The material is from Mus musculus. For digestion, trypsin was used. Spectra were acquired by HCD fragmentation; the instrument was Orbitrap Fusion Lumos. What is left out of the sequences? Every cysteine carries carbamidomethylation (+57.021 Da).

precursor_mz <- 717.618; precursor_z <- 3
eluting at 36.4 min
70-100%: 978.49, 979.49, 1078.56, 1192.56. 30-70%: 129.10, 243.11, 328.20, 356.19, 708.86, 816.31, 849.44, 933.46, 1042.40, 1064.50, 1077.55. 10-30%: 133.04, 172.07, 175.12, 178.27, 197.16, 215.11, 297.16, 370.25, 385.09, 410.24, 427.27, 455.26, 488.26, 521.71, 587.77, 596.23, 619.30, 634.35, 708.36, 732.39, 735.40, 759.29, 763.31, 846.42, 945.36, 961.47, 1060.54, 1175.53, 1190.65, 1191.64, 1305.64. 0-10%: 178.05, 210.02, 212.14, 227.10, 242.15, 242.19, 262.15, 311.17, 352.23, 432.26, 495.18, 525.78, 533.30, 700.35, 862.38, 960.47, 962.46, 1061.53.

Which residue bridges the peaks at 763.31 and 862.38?
The residue mass of valine (V) is 99.07, which matches the gap of 99.07.

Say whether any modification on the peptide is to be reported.
No modifications to list.

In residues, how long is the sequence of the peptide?
The peptide has 17 residues.

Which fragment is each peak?
1042.40 (y(8)) | 816.31 (y(6)) | 521.71 (y(8)++) | 945.36 (y(7)) | 175.12 (y(1)) | 759.29 (y(5)) | 596.23 (y(4)) | 763.31 (b(6)) | 133.04 (immonium C(cam)) | 862.38 (b(7)) | 495.18 (y(3))

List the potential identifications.
1) VKCDMEVSCPEGYTCCR, secure, 99%

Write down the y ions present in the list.
y1, y3, y4, y5, y6, y7 and y8.